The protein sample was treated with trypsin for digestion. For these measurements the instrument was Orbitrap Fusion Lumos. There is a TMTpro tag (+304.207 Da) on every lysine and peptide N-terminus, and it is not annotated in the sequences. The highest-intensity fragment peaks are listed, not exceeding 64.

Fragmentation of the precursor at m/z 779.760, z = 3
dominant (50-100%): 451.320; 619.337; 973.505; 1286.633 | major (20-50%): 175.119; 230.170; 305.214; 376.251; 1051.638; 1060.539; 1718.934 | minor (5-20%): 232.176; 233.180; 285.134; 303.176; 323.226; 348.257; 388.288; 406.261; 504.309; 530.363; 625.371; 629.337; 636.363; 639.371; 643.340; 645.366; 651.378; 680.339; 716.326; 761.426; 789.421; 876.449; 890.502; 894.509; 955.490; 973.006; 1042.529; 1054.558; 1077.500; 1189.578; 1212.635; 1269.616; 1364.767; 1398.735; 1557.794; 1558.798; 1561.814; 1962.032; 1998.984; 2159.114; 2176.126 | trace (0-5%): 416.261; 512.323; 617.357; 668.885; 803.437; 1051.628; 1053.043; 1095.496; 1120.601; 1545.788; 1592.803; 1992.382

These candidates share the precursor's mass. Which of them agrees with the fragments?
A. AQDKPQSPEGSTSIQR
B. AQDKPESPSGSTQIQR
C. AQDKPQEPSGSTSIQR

B. Tally of matched b and y ions: 11 for A, 19 for B and 11 for C.

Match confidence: 99%
Identified fragments: 1286.633 is y12, 619.337 is b3, 973.505 is y9, 1060.539 is y10, 305.214 is intact tag, 1718.934 is y13, 175.119 is y1, 1051.638 is b4, 376.251 is b1, 1364.767 is b7, 639.371 is b6²⁺, 789.421 is y7, 348.257 is a1, 876.449 is y8, 504.309 is b2, 1269.616 is y12-NH3, 645.366 is y5, 1189.578 is y11, 303.176 is y2, 530.363 is int KP, 1042.529 is y10-H2O, 955.490 is y9-H2O, 973.006 is y15-NH3²⁺, 1962.032 is y15, 803.437 is b10²⁺, 416.261 is y3